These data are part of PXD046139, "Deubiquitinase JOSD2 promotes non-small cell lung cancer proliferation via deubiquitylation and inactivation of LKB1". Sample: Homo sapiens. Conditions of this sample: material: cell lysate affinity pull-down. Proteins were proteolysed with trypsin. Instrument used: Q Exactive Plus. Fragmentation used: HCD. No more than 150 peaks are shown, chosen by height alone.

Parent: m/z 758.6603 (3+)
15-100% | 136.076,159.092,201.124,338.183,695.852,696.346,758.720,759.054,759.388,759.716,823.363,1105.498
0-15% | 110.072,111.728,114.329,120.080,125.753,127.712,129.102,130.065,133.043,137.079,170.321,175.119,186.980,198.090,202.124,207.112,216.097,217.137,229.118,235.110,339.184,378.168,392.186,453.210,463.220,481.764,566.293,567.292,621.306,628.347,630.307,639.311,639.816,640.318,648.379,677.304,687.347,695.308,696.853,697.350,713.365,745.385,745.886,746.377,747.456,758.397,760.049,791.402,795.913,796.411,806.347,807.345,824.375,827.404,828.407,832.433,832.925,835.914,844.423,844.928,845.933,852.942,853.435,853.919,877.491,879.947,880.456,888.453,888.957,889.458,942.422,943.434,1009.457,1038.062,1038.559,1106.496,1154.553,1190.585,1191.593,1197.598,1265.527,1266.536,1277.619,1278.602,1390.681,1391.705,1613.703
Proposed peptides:
1. QNHESVQWC[+57.0215]YDNFIN[+0.9840]YR, near certain
Modified residues: carbamidomethylation on C9 and deamidation on N15 | Mass error: -0.2 ppm | Bonds covered: 11 of 16 | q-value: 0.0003 | Species: Homo sapiens | Measured neutral mass: 2272.959 Da
Peak annotations: 110.072 is immonium H; 120.080 is immonium F; 133.043 is immonium C(cam); 136.076 is immonium Y; 137.079 is immonium Y isotope; 159.092 is immonium W; 175.119 is y1+; 201.124 is int. IN[+0.9840]-CO; 229.118 is int. IN[+0.9840]; 338.183 is y2+; 339.184 is y2+ isotope; 453.210 is y3+; 566.293 is y4+; 567.292 is y4+ isotope; 677.304 is b6-H2O+; 695.308 is b6+; 713.365 is y5+; 806.347 is b7-NH3+; 807.345 is b7-NH3+ isotope; 823.363 is b7+; 827.404 is y6+; 828.407 is y6+ isotope; 942.422 is y7+; 943.434 is y7+ isotope; 1009.457 is b8+; 1105.498 is y8+; 1106.496 is y8+ isotope; 1265.527 is y9+; 1266.536 is y9+ isotope